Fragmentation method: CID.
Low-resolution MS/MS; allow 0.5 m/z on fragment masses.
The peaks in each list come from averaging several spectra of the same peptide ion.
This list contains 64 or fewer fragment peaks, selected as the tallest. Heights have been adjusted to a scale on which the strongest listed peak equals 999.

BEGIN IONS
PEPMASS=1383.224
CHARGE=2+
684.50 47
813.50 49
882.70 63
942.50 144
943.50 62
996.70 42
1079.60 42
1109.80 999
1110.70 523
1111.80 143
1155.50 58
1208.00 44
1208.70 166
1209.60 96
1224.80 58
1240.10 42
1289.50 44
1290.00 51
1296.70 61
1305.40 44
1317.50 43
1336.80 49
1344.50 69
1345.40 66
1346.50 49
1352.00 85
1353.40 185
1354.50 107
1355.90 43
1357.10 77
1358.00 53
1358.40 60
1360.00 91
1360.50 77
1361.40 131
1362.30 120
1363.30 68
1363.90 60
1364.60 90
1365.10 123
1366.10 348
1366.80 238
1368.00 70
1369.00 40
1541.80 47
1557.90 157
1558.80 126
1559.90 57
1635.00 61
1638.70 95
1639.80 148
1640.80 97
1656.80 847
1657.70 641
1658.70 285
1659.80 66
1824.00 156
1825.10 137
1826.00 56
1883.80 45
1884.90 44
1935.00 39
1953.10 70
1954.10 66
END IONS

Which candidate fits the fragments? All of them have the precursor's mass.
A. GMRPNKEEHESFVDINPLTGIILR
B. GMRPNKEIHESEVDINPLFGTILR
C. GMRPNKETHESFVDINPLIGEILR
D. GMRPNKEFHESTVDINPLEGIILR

GMRPNKEEHESFVDINPLTGIILR (A). Ion matches (b and y): 18 for A, 7 for B, 7 for C and 7 for D.

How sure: almost certain
Fragment annotation: y8 (882.70), y9 (996.70), y10 (1109.80), y11 (1224.80), y14 (1557.90), y16 (1824.00), y17 (1953.10), b6 (684.50), b7 (813.50), b8 (942.50), b9 (1079.60), b10 (1208.70), b13 (1541.80), b14 (1656.80), b16 (1883.80), y17-H2O (1935.00), b14-H2O (1638.70), b14-NH3 (1639.80), b8 isotope (943.50), y10 isotope (1110.70), b10 isotope (1209.60), y14 isotope (1558.80), b14-NH3 isotope (1640.80), b14 isotope (1657.70), y16 isotope (1825.10), b16 isotope (1884.90), y17 isotope (1954.10)